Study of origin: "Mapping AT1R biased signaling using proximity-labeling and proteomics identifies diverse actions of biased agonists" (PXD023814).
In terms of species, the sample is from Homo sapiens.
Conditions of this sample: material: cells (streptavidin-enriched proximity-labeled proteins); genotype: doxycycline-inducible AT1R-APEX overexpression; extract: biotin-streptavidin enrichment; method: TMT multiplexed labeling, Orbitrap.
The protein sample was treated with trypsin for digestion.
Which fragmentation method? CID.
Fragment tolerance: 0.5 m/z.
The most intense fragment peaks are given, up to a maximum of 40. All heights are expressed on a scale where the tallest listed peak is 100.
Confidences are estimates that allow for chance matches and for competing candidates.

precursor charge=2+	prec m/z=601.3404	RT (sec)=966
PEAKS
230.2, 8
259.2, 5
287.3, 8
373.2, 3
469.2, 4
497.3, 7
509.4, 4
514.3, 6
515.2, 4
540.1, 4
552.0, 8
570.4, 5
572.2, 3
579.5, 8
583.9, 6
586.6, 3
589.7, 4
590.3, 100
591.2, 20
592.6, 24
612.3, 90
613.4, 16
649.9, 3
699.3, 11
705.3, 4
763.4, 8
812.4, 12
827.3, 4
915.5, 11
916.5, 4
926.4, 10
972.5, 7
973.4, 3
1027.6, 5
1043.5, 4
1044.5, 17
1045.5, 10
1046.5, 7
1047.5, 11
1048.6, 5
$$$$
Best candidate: (tmt)-GPLDSLNTR
Match confidence: 99%
Alternatives: none close
Modifications: a TMT 6/10/11-plex tag on the N-terminus
Explained intensity: 70%
Bonds covered: 7 of 8
Protein match: Pyruvate carboxylase, mitochondrial (PC, P11498)
Location: 1028-1036
Species: Homo sapiens
Residues whose order the peaks leave open: P2-L3
Explained peaks:
  259.2 a1
  287.3 b1
  373.2 y3-NH3
  469.2 a3
  497.3 b3
  590.3 y5
  591.2 y5 M+1
  592.6 precursor-H2O++
  612.3 b4
  613.4 b4 M+1
  699.3 b5
  705.3 y6
  812.4 b6
  915.5 y8
  916.5 y8 M+1
  926.4 b7
  1027.6 b8